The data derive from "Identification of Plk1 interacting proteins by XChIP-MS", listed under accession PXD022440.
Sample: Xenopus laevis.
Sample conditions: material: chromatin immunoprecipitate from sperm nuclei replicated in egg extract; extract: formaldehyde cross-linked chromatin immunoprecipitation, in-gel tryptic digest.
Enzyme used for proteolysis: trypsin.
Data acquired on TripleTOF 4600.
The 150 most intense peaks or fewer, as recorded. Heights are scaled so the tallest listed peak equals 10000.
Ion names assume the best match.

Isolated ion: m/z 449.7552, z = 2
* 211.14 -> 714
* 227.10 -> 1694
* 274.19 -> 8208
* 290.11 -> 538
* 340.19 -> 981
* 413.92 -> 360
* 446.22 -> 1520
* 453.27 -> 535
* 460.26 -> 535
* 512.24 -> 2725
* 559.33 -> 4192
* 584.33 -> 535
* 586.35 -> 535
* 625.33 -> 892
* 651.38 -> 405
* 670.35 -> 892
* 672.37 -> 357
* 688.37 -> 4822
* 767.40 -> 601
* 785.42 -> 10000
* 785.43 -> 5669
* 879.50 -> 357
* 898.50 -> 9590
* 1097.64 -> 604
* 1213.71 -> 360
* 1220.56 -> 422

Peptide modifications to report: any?
No modifications to list.

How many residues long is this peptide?
Peptide length = 8 residues.

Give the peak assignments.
{"274.19": "y2 +VR", "559.33": "y5 +LGD", "688.37": "y6 +E", "785.42": "y7 +P", "211.14": "b2 +IP", "340.19": "b3 +E", "453.27": "b4 +L", "625.33": "b6 +GD", "670.35": "y6-H2O", "767.40": "y7-H2O", "898.50": "p"}

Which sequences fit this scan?
IPELGDVR
Reliability: 0.99

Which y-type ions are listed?
y2, y5, y6 and y7.